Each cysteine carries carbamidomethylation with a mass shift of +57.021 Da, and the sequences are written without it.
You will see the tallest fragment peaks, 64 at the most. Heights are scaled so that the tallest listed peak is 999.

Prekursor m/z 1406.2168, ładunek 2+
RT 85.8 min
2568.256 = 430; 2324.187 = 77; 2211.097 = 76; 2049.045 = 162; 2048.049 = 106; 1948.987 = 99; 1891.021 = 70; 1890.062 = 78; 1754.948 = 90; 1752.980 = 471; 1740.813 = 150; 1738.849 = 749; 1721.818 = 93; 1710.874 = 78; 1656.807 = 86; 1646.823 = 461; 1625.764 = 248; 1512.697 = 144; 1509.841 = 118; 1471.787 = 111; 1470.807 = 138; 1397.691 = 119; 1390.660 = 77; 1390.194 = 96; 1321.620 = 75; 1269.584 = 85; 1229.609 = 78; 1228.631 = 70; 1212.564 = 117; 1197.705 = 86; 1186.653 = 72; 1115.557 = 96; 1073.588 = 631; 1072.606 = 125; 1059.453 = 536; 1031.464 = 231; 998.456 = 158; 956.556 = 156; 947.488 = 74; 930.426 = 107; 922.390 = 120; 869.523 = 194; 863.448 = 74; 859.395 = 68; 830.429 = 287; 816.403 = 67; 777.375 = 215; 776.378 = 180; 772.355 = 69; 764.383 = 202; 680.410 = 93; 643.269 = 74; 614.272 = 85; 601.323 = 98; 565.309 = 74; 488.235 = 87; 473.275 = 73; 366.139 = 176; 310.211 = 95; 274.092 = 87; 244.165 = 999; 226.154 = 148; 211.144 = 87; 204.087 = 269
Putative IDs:
1. VVSMDENFHPLNELIPLVYIQ(deam)DPK - fairly high
Modifications: deamidation on Q21
Formula: C129H199N29O39S
Monoisotopic mass: 2810.4201 Da
Intensity explained: 59%
Bonds covered: 11 of 23
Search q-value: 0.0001
Protein match: Alpha-2-macroglobulin (A2M, P01023)
Residues: 148-171
Organism: Homo sapiens
Residues the ladder does not order: V1-F8, P10-L11, N12-E13, P16-L17, Q21-D22, P23-K24
Marked peaks:
244.165  y2
488.235  y4
601.323  y5
764.383  y6
863.448  y7
1073.588  y9
1186.653  y10
1752.980  y15
1890.062  y16
922.390  b8
1059.453  b9
1269.584  b11
1512.697  b13
1625.764  b14
1738.849  b15
1948.987  b17
2048.049  b18
2211.097  b19
2324.187  b20
2568.256  b22
226.154  y2-H2O
643.269  b6-H2O
1721.818  b15-NH3
1031.464  a9
1397.691  precursor-NH3++
211.144  internal PL
310.211  internal PLV
473.275  internal PLVY
2049.045  b18 isotope

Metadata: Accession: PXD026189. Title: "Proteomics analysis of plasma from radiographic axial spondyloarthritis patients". Sample source (organism): Homo sapiens. Conditions of this sample: material: depleted plasma; treatment: adalimumab; clinical group: axial spondyloarthritis, non-responder. The protease here was trypsin. The spectra were recorded on Q Exactive HF.